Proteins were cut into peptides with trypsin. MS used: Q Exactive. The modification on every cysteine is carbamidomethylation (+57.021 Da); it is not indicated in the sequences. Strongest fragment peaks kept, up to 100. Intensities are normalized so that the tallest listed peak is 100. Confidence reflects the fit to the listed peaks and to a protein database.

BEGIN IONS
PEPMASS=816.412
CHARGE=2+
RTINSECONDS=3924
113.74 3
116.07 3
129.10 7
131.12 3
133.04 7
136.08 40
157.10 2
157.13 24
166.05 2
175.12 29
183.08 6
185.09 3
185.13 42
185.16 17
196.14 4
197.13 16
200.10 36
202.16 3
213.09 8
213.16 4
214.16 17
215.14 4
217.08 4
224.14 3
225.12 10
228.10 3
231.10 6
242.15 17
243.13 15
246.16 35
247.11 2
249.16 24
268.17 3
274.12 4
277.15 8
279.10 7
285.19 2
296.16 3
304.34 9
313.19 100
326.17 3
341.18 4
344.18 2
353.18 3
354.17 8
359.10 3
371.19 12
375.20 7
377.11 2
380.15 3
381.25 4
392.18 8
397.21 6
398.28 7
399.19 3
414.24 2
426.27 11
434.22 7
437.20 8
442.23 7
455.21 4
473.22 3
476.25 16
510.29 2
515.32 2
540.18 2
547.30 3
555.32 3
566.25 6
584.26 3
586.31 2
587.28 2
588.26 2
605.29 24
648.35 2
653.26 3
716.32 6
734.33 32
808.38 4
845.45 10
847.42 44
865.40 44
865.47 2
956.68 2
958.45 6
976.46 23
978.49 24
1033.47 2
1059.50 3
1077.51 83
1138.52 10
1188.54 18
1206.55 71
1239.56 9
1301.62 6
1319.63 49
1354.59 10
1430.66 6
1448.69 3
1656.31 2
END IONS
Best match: IAQLETELEETEAR
Assignment confidence: confident
Other possibilities: none
Mods: none
Formula: C68H114N18O28
Monoisotopic mass: 1630.8050 Da
Matched intensity: 67%
Bond coverage: 12 of 13
Stretches of unproven order: I1-A2
Peak labels: 157.13 -> a2+, 175.12 -> y1+, 185.13 -> b2+, 200.10 -> internal AQ, 213.09 -> internal ET-H2O, 214.16 -> internal QL-CO, 215.14 -> internal LE-CO, 225.12 -> internal LE-H2O, 231.10 -> internal ET, 242.15 -> internal QL, 243.13 -> internal LE, 246.16 -> y2+, 285.19 -> a3+, 296.16 -> b3-NH3+, 313.19 -> b3+, 326.17 -> internal LET-H2O, 344.18 -> internal LET, 353.18 -> internal QLE-H2O, 371.19 -> internal QLE, 375.20 -> y3+, 398.28 -> a4+, 426.27 -> b4+, 442.23 -> internal AQLE, 473.22 -> internal LETE, 476.25 -> y4+, 555.32 -> b5+, 587.28 -> y5-H2O+, 588.26 -> y5-NH3+, 605.29 -> y5+, 716.32 -> y6-H2O+, 734.33 -> y6+, 847.42 -> y7+, 958.45 -> y8-H2O+, 976.46 -> y8+, 1059.50 -> y9-H2O+, 1077.51 -> y9+, 1188.54 -> y10-H2O+, 1206.55 -> y10+, 1301.62 -> y11-H2O+, 1319.63 -> y11+, 1430.66 -> y12-NH3+
Further peaks fit a co-eluting peptide: IYDTCIGCTLCVR (2+, m/z 815.87): 277.15 -> b2+, 392.18 -> b3+, 434.22 -> y3+, 547.30 -> y4+, 648.35 -> y5+, 653.26 -> b5+, 808.38 -> y6+, 865.40 -> y7+, 978.49 -> y8+, 1138.52 -> y9+, 1239.56 -> y10+, 1354.59 -> y11+